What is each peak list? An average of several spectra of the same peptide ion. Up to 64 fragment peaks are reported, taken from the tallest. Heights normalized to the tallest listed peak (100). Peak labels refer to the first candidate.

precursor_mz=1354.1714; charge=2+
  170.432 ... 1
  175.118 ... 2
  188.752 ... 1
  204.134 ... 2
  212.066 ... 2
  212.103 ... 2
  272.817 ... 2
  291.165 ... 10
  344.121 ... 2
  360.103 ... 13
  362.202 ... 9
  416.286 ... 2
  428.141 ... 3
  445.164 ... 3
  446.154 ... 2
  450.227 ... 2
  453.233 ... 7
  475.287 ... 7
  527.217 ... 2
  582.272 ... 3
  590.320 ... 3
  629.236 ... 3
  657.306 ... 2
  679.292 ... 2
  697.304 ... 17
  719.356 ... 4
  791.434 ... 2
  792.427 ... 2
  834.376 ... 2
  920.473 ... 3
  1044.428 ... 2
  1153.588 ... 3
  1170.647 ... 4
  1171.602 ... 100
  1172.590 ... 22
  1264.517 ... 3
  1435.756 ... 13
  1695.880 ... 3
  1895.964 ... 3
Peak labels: 204.134 -> y2 +GK; 291.165 -> y3 +S; 362.202 -> y4 +A; 475.287 -> y5 +L; 590.320 -> y6 +D; 719.356 -> y7 +E; 834.376 -> y8 +D; 360.103 -> internal-DED
Match: M(+15.99)SEAEARPTNFIRQIIDEDLASGK (0.90)
Modifications: oxidation on M1
Molecular formula: C114H187N33O41S
Monoisotopic mass: 2706.3283 Da
Protein match: Glutamine--tRNA ligase (glnS, P00962)
Protein's organism: Escherichia coli

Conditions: The sample under study is from Escherichia coli. Fragmentation | HCD.